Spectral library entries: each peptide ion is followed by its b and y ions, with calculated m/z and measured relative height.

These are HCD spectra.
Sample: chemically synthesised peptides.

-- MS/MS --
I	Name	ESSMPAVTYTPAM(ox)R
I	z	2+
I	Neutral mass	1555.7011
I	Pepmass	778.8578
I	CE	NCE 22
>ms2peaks
(1122.561 999) y10
(1067.471 44) b10
(1025.508 84) y9
(954.471 190) y8
(855.403 780) y7
(803.360 50) b8
(754.355 236) y6
(702.313 169) b7
(670.820 49) y12 2+
(627.305 130) y11 2+
(603.244 61) b6
(591.292 228) y5
(561.784 882) y10 2+
(532.207 11) b5
(490.244 312) y4
(435.154 140) b4
(304.114 232) b3
(175.119 14) y1

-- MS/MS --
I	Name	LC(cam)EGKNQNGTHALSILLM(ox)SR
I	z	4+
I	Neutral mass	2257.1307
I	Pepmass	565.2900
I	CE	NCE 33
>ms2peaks
(1019.592 155) y9
(948.555 172) y8
(928.494 51) y17 2+
(835.936 121) y15 2+
(835.471 393) y7
(812.399 127) b15 2+
(755.857 313) b14 2+
(748.439 212) y6
(715.690 472) y19 3+
(714.885 70) y13 2+
(712.341 238) b13 2+
(695.347 90) b19 3+
(662.346 167) y18 3+
(657.864 60) y12 2+
(655.799 354) b12 2+
(635.354 719) y5
(620.280 206) b11 2+
(617.324 37) b17 3+
(578.829 71) y10 2+
(522.270 999) y4
(504.240 135) b14 3+
(437.535 76) b12 3+
(413.856 146) b11 3+
(409.186 438) y3
(403.165 62) b3
(318.181 139) y5 2+
(274.122 384) b2
(262.151 150) y2
(261.639 105) y4 2+
(175.119 191) y1

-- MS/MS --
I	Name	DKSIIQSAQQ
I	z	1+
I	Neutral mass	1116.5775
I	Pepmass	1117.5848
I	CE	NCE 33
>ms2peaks
(1002.558 173) y9
(971.516 545) b9
(843.457 795) b8
(772.420 475) b7
(685.388 936) b6
(674.347 373) y6
(561.263 559) y5
(557.329 691) b5
(444.245 999) b4
(433.204 294) y4
(346.172 313) y3
(331.161 981) b3
(275.135 592) y2
(244.129 719) b2
(147.076 415) y1

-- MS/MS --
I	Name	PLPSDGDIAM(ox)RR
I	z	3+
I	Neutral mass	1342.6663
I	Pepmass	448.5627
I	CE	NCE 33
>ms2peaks
(834.425 8) y7
(682.304 9) b7
(662.377 35) y5
(623.814 79) y11 2+
(567.277 999) b6
(567.272 999) y10 2+
(518.746 230) y9 2+
(475.230 59) y8 2+
(417.716 260) y7 2+
(331.692 183) y5 2+
(331.220 12) y2
(211.144 209) b2
(175.119 147) y1